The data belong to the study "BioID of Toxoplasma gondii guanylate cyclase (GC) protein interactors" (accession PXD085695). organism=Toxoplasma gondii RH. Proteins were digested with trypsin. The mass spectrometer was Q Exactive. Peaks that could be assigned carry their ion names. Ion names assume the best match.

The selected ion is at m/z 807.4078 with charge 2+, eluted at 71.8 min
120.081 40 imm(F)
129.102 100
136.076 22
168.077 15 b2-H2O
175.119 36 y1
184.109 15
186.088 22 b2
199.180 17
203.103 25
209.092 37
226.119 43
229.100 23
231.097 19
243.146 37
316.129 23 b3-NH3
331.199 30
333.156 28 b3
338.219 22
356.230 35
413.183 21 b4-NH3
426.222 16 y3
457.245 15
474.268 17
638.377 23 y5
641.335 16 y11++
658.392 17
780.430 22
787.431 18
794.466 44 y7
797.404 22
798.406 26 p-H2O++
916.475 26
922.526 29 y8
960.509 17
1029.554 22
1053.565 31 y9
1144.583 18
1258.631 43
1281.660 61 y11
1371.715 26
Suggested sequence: QGFPMMQGVLVNHR 99%
PTMs: none
Chemical formula: C70H112N22O18S2
Share of listed intensity explained: 39%
Cleavages seen: 8 of 13
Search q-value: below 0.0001
From protein: 40S ribosomal protein S6 (BN1205_008650, B9PVR5)
Protein positions: 59-72
Order not shown by the fragments: Q1-G2, P4-M5, G8-V9, L10-V11, N12-H13
Probable co-eluting peptide: NKLNDLEEALQQAK, charge 2, m/z 807.43; its peaks: 243.15 [b2], 356.23 [b3], 474.27 [y4], 658.39 [y6], 787.43 [y7], 916.48 [y8], 1144.58 [y10], 1258.63 [y11], 1371.72 [y12]